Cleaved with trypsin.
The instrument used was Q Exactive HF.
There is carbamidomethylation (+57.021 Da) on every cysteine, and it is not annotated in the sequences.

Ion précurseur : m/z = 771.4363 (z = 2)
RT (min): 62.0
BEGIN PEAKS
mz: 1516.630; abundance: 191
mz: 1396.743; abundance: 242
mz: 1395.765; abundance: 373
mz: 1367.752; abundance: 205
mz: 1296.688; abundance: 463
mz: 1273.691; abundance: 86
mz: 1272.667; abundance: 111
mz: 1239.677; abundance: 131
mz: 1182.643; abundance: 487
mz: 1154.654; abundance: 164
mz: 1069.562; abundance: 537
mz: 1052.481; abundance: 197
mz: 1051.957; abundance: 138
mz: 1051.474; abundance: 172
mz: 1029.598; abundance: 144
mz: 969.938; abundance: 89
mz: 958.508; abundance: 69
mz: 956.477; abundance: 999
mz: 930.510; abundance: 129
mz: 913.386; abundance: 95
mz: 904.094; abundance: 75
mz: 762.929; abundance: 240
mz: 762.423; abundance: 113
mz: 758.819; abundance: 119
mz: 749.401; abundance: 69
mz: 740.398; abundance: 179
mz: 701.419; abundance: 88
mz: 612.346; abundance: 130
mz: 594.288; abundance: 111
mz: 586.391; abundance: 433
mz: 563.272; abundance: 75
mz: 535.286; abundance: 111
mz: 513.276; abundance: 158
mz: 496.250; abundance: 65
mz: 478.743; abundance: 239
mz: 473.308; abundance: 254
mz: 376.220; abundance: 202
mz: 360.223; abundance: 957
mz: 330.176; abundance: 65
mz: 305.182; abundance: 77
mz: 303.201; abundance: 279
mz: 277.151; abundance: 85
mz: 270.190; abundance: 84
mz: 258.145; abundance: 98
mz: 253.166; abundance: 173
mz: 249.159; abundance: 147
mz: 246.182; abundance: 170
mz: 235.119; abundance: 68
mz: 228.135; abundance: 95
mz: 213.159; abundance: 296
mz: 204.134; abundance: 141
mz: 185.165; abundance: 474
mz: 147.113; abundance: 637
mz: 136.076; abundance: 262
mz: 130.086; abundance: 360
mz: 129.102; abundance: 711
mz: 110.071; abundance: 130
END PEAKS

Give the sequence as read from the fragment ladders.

Neutral mass 1540.858 Da (precursor m/z 771.4363, 2+).

y series (read from the C-terminus; start 19.018, water plus a proton):
y1 147.113: +128.095 = K
y2 246.182: +99.069 = V
y3 303.201: +57.019 = G
y4 360.223: +57.022 = G
y5 473.308: +113.085 = L/I
y6 586.391: +113.083 = L/I
y7 701.419: +115.028 = D
y 1029.598: +328.179 = an unresolved gap
y 1272.667: +243.069 = a gap (could be D + Q, or E + N, in either order)
Last y ion to MH+: 269.20 = a gap (could be L/I + R, in either order)

b series read N-terminus first; origin at a proton (1.007):
b2 270.190: +269.183 = a gap (could be L/I + R, in either order)
b4 513.276: +243.086 = a gap (could be D + Q, or E + N, or G + W, in either order)
b5 612.346: +99.070 = V
b6 740.398: +128.052 = Q
b8 956.477: +216.079 = a gap (could be D + T, or E + S, in either order)
b9 1069.562: +113.085 = L/I
b10 1182.643: +113.081 = L/I
b11 1239.677: +57.034 = G
b12 1296.688: +57.011 = G
b13 1395.765: +99.077 = V
From: last b ion; to: whole peptide (MH+ - H2O); difference: 128.09 = K

From b 740.398, y 701.419 and the neutral mass: 101.06 = T

The steps fix [269.183][243.086]VQTDLLGGVK, where a mass stands for residues that they leave open. I and L are not distinguished.

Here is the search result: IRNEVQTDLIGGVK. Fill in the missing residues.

269.183 Da is IR, whose residues add up to 269.185.
243.086 Da is NE, whose residues add up to 243.086.
Its calculated mass is 1540.857 Da, and the precursor gives 1540.858.

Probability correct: 0.99
Fragment ions: y1-18 129.102; y1-17 130.086; y1 147.113; VQ internal 228.135; y2 246.182; b2-17 253.166; b2 270.190; y3 303.201; y4 360.223; y5 473.308; b8^2+ 478.743; b4-17 496.250; b4 513.276; b9^2+ 535.286; y6 586.391; b5 612.346; y7 701.419; b6 740.398; precursor-18^2+ 762.423; precursor-17^2+ 762.929; b8 956.477; y10 1029.598; b9 1069.562; a10 1154.654; b10 1182.643; b11 1239.677; y12 1272.667; b12 1296.688; b13 1395.765